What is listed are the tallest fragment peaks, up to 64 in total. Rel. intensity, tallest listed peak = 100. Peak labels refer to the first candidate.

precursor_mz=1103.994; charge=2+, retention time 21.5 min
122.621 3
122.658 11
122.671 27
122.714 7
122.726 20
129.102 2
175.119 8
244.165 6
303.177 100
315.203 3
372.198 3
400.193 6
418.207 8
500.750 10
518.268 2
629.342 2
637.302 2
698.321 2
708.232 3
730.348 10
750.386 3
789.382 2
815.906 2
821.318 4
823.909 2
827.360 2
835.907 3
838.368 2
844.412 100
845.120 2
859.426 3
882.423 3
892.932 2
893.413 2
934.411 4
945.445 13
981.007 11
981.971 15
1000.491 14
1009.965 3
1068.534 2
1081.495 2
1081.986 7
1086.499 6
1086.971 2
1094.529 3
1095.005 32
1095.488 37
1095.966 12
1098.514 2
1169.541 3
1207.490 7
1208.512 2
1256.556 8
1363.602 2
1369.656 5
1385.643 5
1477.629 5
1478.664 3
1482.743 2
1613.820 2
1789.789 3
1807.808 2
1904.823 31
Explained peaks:
- y1 +R, 175.119
- y3 +GA, 303.177
- y4 +N(deam), 418.207
- y7 +PNT, 730.348
- y9 +RN, 1000.491
- y12^2 +SAD, 637.302
- y14^2 +LI, 750.386
- y15^2 +M, 815.906
- y16^2 +G, 844.412
- y18^2 +SD, 945.445
- y19^2 +E, 1009.965
- b7, 708.232
- b8 +L, 821.318
- b9 +I, 934.411
- b12 +SAD, 1207.490
- b13 +R, 1363.602
- b14 +N, 1477.629
- b17 +PNT, 1789.789
- b18 +N(deam), 1904.823
- y4-18, 400.193
- y8-17, 827.360
- y11-17, 1169.541
- y12-17, 1256.556
- y13-17, 1369.656
- y14-17, 1482.743
- y16-17^2, 835.907
- y17-18^2, 892.932
- y17-17^2, 893.413
- parent-18^2, 1095.005
- parent-17^2, 1095.488
Suggested sequence: MGESDGMLISADRNPNTN(deam)GAR (very high)
Modifications: deamidation on N18; Elemental formula: C86H143N29O35S2; Intensity explained: 69%; Backbone bonds with an ion: 13 of 20; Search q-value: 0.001; From protein: Ferredoxin (Amuc_1611, B2ULY7); Protein positions: 366-386; Organism: Akkermansia muciniphila; Order not fixed by the main ion series: M1-G2, S4-D5, S10-D12, P15-T17, G19-A20

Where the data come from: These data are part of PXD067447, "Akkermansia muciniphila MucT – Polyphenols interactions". The sample was sourced from Akkermansia muciniphila ATCC BAA-835. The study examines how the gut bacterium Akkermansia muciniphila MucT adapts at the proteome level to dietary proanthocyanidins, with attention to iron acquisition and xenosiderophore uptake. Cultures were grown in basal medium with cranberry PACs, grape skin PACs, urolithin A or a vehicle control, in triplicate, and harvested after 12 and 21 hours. Experimental condition: strain: MucT (ATCC BAA-835); material: cells; medium: basal medium; treatment: vehicle control; time: 21 h. Digestion of the proteins employed trypsin. Fragmentation by HCD; spectra measured on Orbitrap Exploris 480.